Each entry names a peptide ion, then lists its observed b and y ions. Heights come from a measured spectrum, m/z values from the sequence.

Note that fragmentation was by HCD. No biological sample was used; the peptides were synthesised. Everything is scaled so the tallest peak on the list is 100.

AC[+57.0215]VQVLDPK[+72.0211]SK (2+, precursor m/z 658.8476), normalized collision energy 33
147.113 11 y1
234.145 6 y2
434.261 3 y3
531.314 100 y4
646.341 16 y5
759.425 28 y6
858.493 32 y7
986.552 16 y8
1085.620 17 y9

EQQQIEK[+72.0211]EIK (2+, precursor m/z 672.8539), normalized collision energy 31
147.113 74 y1
258.108 53 b2
260.197 42 y2
386.167 26 b3
389.239 24 y3
416.245 9 y6²⁺
514.226 9 b4
543.259 3 b8²⁺
544.303 17 y8²⁺
589.356 47 y4
718.398 100 y5
756.352 1 b6
831.482 63 y6
959.541 37 y7
1085.511 2 b8
1087.599 32 y8
1215.658 1 y9

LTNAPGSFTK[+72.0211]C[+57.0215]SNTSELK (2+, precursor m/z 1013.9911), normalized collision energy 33
147.113 98 y1
215.139 43 b2
260.197 77 y2
329.182 100 b3
400.219 69 b4
778.394 31 y7
1530.710 46 y13

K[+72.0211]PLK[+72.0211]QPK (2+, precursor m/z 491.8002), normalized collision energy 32
147.113 24 y1
244.166 22 y2
298.176 11 b2
306.192 1 b4²⁺
343.216 6 y5²⁺
370.221 4 b5²⁺
372.224 13 y3
391.742 77 y6²⁺
411.260 23 b3
572.340 20 y4
611.376 8 b4
685.424 25 y5
739.435 7 b5
782.477 100 y6
836.488 1 b6

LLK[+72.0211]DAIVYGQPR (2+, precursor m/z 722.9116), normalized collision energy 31
175.119 37 y1
227.175 32 b2
272.172 26 y2
427.292 25 b3
457.252 67 y4
542.318 15 b4
609.828 1 y10²⁺
613.356 11 b5
620.315 80 y5
666.370 7 y11²⁺
719.383 100 y6
726.440 2 b6
832.468 58 y7
903.505 55 y8
1018.532 90 y9
1045.593 1 b9
1218.648 60 y10

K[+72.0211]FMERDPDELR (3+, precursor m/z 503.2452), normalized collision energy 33
175.119 24 y1
288.203 32 y2
315.166 4 y5²⁺
348.192 7 b2
417.246 24 y3
440.205 5 b6²⁺
450.730 13 y7²⁺
479.232 3 b3
515.252 16 y8²⁺
532.273 4 y4
546.245 2 b8²⁺
580.772 99 y9²⁺
629.325 49 y5
654.306 100 y10²⁺
744.352 5 y6
764.376 1 b5
879.403 4 b6

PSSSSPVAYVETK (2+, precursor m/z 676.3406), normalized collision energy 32
147.113 73 y1
185.092 68 b2
248.160 33 y2
272.124 14 b3
377.203 16 y3
446.188 20 b5
476.271 20 y4
543.241 1 b6
639.335 29 y5
642.309 10 b7
710.372 36 y6
713.346 9 b8
809.440 18 y7
876.410 9 b9
906.493 100 y8
975.478 3 b10
993.525 38 y9
1080.557 17 y10
1104.521 5 b11
1167.589 34 y11
1205.568 1 b12
1254.621 41 y12